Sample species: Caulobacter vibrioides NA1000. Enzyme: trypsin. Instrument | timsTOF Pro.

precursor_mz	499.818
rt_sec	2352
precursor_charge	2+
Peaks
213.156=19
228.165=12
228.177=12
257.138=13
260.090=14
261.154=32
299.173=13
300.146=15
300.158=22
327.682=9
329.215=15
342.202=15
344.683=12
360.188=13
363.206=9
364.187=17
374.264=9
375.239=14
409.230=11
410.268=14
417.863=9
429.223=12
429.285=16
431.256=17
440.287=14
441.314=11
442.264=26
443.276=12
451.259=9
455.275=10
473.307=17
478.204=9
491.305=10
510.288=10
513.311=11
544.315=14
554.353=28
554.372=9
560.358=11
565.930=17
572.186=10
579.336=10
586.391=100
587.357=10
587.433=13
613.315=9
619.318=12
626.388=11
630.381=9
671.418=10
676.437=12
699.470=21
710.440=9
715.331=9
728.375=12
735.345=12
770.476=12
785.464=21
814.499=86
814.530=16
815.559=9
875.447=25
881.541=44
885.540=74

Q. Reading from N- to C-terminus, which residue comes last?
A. Lysine [K].

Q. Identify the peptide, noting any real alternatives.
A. LADLLVINK
How sure: 99%

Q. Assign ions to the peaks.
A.
mz,ion
261.154,y(2)+
300.158,b(3)+
342.202,DLL internal
440.287,LVIN internal
443.276,y(8)++
473.307,y(4)+
491.305,parent-NH3++
586.391,y(5)+
699.470,y(6)+
814.499,y(7)+
885.540,y(8)+

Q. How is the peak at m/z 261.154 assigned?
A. At m/z 261.154: y(2)+, corresponding to the last 2 residues (NK), charge 1+.

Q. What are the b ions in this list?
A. b3.

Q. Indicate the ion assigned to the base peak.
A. What appears at m/z 586.391 is y(5)+, namely the last 5 residues (LVINK), charge 1+.